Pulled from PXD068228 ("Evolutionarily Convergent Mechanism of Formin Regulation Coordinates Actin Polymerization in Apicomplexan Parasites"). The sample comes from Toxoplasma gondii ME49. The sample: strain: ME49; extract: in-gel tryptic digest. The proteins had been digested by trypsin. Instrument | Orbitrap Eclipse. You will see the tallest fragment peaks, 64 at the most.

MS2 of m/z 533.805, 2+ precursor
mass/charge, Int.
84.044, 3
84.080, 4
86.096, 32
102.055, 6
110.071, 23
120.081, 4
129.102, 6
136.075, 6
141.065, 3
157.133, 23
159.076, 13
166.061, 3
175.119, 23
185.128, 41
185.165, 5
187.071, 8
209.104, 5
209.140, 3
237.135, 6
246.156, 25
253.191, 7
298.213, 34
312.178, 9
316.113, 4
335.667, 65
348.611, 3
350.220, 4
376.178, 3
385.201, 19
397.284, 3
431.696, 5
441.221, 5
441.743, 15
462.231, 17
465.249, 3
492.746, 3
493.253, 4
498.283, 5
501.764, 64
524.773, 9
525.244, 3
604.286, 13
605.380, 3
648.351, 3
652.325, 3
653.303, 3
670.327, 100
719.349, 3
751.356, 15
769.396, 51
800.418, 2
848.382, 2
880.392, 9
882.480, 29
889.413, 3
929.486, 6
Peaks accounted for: 175.119 (y1), 246.156 (y2), 462.231 (y4), 670.327 (y6), 335.667 (y6++), 769.396 (y7), 385.201 (y7++), 882.480 (y8), 441.743 (y8++), 498.283 (y9++), 185.128 (b2), 298.213 (b3), 397.284 (b4), 605.380 (b6), 653.303 (y6-NH3), 157.133 (a2), 141.065 (internal AS-H2O), 159.076 (internal AS), 209.104 (internal HA), 209.140 (internal VH-CO), 237.135 (internal VH), 350.220 (internal LVH), 84.044 (immonium E-H2O), 86.096 (immonium L/I), 102.055 (immonium E), 110.071 (immonium H)
Call: ALLVHASEAR
P(correct): 0.99
Chemical formula: C46H79N15O14
Share of listed intensity explained: 72%
Bonds covered: 7 of 9
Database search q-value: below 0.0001
From protein: Uncharacterized protein (TGME49_258970, S8F418)
Protein positions: 1417-1426
Order taken from the database: H5-A6, S7-E8